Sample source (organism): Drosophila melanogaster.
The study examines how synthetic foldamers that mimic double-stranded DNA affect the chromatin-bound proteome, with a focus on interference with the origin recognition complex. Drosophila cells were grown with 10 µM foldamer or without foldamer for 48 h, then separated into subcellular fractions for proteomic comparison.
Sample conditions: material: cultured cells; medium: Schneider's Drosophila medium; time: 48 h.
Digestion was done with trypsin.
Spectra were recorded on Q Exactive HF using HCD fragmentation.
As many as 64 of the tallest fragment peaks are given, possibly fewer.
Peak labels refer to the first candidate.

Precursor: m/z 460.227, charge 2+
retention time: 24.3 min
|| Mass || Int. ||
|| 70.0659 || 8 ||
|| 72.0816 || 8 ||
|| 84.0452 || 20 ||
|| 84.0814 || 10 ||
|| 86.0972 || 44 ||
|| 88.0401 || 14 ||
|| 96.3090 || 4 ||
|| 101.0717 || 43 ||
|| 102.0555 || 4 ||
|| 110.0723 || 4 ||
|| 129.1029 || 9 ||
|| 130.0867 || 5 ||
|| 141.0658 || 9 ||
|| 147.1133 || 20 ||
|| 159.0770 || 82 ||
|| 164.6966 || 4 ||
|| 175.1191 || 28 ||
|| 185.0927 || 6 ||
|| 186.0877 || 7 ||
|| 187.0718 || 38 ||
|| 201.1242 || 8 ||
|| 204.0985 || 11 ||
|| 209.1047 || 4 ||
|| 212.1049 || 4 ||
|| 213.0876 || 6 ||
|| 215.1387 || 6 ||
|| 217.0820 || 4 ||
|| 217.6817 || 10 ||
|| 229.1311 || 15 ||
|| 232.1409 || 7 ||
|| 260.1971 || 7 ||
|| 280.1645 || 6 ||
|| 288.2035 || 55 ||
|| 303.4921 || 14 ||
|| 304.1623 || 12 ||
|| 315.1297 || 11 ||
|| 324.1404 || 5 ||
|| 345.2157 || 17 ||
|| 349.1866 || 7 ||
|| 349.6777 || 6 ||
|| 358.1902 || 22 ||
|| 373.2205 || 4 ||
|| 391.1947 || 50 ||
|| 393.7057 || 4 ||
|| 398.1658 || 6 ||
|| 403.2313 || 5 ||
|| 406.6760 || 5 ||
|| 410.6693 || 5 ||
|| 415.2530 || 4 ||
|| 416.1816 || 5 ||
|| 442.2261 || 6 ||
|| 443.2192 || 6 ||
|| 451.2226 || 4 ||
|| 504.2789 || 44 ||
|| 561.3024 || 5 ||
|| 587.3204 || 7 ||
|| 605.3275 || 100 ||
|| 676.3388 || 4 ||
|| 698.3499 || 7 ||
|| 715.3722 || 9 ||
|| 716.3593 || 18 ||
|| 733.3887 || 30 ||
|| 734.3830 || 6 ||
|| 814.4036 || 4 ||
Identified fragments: {"immonium E-18": 84.0452, "immonium L/I": 86.0972, "a1": 88.0401, "immonium Q": 101.0717, "immonium E": 102.0555, "a2": 159.0770, "y1": 175.1191, "b2": 187.0718, "int. LS": 201.1242, "int. TL": 215.1387, "int. SE": 217.0820, "y2": 304.1623, "b3": 315.1297, "y6-18^2": 358.1902, "y3": 391.1947, "y7-18^2": 393.7057, "b4-18": 398.1658, "b4": 416.1816, "parent-18^2": 451.2226, "y4": 504.2789, "y5-18": 587.3204, "y5": 605.3275, "y6-18": 715.3722, "y6-17": 716.3593, "y6": 733.3887}
Top candidate: DAQTLSER
Reliability: confident, 99%
PTMs: none
Elemental formula: C36H62N12O16
Monoisotopic mass: 918.4407 Da
Intensity explained: 65%
Cleavages seen: 6 of 7
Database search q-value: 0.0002
Protein match: Glutamate synthase [NADH] (Glts, M9NFH8)
Residues: 107-114
Neutral mass: 918.439 Da
Residues whose order the peaks leave open: D1-A2